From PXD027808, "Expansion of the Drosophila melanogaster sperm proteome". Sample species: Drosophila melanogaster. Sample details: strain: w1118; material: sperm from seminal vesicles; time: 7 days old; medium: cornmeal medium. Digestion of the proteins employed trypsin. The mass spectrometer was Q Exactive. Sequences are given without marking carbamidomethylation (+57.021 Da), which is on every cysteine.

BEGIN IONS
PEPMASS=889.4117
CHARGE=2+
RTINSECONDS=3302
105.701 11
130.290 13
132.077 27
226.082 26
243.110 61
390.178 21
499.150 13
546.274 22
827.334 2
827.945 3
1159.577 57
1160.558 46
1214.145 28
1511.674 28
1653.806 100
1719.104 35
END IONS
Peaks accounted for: {"y10": 1159.577, "b2": 243.110, "b3": 390.178, "b2-NH3": 226.082}
Sequence: NQFNDPATQAEWTQK
Match probability: 0.60
Measured neutral mass: 1776.809 Da